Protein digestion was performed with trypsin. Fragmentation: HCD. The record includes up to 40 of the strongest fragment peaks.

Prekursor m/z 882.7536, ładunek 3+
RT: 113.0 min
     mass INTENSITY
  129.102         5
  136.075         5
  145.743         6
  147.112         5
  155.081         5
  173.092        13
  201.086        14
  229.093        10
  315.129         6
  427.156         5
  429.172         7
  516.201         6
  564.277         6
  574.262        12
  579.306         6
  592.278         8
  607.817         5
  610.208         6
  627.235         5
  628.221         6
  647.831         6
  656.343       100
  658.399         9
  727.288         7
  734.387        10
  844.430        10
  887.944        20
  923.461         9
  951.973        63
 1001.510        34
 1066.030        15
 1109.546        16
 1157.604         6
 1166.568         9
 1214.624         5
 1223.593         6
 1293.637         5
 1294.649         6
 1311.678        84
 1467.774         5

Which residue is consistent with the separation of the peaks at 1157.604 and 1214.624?
The gap is 57.020, which matches glycine (G), residue mass 57.021.

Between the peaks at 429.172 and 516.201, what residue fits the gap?
The gap amounts to 87.029; the matching residue is serine (S) at residue mass 87.032.

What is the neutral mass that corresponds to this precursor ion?
It is 2645.239 Da, since (m/z − 1.00728) × 3 gives that value.

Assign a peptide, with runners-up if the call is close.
{"AENNSEVGASGYGVPGPTWDRGANLK": "very strong"}

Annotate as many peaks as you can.
y1-H2O (129.10) | imm Y (136.08) | y1 (147.11) | internal PG (155.08) | a2 (173.09) | b2 (201.09) | internal NN (229.09) | b3 (315.13) | b4 (429.17) | b5 (516.20) | y10^2 (579.31) | y11^2 (607.82) | b6-H2O (627.24) | b6-NH3 (628.22) | y12-NH3^2 (647.83) | y12^2 (656.34) | y6 (658.40) | b7-NH3 (727.29) | y14^2 (734.39) | y16^2 (844.43) | y17^2 (887.94) | y18^2 (923.46) | y19^2 (951.97) | y20^2 (1001.51) | y21^2 (1066.03) | y22^2 (1109.55) | y10 (1157.60) | y23^2 (1166.57) | y11 (1214.62) | y24^2 (1223.59) | y12-NH3 (1294.65) | y12 (1311.68) | y14 (1467.77)

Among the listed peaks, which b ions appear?
b2, b3, b4 and b5.